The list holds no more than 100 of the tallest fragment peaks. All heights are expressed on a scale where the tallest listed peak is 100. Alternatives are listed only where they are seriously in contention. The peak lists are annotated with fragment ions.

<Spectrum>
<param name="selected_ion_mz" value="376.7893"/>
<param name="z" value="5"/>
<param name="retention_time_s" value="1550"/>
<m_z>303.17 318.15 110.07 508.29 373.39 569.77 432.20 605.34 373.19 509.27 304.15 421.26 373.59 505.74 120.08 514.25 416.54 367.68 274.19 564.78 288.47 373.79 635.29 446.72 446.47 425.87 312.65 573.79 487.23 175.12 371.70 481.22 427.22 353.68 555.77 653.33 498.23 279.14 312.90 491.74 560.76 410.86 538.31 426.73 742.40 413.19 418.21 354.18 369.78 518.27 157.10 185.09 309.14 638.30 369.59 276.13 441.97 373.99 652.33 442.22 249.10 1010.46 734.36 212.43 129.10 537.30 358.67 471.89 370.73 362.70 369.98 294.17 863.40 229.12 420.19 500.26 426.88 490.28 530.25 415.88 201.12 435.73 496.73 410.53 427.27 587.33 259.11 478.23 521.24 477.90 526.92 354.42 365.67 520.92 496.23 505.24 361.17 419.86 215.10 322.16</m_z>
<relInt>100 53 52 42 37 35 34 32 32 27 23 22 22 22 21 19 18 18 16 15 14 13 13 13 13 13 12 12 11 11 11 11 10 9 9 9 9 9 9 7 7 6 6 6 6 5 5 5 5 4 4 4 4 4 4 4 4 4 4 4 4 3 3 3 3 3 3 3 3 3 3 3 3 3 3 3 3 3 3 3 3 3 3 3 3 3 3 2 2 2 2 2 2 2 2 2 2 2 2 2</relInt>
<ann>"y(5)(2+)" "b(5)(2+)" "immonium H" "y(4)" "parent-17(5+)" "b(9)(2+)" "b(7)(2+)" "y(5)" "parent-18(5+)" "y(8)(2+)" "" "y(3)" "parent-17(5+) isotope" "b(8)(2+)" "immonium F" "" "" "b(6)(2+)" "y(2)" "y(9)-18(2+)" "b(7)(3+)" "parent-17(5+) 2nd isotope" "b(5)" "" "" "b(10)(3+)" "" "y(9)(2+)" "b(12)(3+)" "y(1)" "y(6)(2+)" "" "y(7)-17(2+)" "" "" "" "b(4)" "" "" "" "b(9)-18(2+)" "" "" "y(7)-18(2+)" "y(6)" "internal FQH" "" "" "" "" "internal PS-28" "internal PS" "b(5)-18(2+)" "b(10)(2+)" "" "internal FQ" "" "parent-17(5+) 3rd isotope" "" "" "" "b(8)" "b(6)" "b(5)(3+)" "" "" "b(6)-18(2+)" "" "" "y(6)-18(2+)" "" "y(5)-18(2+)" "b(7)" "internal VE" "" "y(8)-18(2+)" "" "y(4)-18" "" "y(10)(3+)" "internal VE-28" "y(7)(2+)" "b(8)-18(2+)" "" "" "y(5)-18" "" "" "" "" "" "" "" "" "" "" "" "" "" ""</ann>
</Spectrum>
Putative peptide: PERDHVEFQHPSFVR
Match confidence: 99%
Molecular formula: C84H122N26O24; Calculated mass: 1878.9125 Da; Intensity explained: 74%; Bonds covered: 11 of 14; Measured neutral mass: 1878.910 Da; Residues the ladder does not order: P1-D4

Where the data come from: The sample: run type: standard. Fragmentation type: HCD. Source: synthetic peptides.